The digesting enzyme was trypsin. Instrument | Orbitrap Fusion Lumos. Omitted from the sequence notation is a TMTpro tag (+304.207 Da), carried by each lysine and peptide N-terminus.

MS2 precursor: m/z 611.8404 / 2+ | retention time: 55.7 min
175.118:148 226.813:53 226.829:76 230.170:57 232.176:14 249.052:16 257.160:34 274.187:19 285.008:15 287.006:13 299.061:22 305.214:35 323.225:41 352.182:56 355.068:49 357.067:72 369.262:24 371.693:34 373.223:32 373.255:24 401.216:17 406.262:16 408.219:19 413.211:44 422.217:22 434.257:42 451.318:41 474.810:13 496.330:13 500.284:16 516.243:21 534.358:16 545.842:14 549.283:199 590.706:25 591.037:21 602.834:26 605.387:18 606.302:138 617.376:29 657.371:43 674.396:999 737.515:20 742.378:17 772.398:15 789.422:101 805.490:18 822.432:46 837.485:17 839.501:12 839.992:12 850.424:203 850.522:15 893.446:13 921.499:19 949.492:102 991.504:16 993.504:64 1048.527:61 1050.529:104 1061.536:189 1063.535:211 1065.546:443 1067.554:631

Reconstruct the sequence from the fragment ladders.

The precursor ion (m/z 611.8404, charge 2+) has a neutral mass of 1221.666 Da.

Take water plus a proton (19.018) as the start and read the y series from the C-terminus:
y1 175.118: +156.100 = R
y2 274.187: +99.069 = V
y3 373.255: +99.068 = V
y5 617.376: +244.121 = perhaps F + P, or L/I + M (order unknown)
y6 674.396: +57.020 = G
y7 789.422: +115.026 = D
Last y -> MH+ (whole peptide): 433.25 = E with the terminal +304.21

Start at 1.007 (a proton) and follow the b series from the N-terminus:
b1 434.257: +433.250 = E with the terminal +304.21
b2 549.283: +115.026 = D
b3 606.302: +57.019 = G
b5 850.424: +244.122 = perhaps F + P, or L/I + M (order unknown)
b6 949.492: +99.068 = V
From the final b ion to the full peptide (MH+, water subtracted): 255.17 = perhaps R + V (order unknown)

Together the steps give EDG[244.122 Da]VVR, with each open stretch written as its mass.

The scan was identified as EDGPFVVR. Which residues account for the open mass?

PF accounts for the 244.122 gap (calc. 244.121).
Its calculated mass is 1221.668 Da, and the precursor gives 1221.666.

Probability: 99%
Labelled peaks:
ion	m/z
y6	674.396
b5	850.424
b2	549.283
y1	175.118
b3	606.302
b6	949.492
y7	789.422
a5	822.432
y6-NH3	657.371
b1	434.257
cleaved tag	305.214
y2-NH3	257.160
y5	617.376
p-H2O^2	602.834
y3	373.255
a6	921.499
y2	274.187
internal GPFV	401.216
a1	406.262
y7-NH3	772.398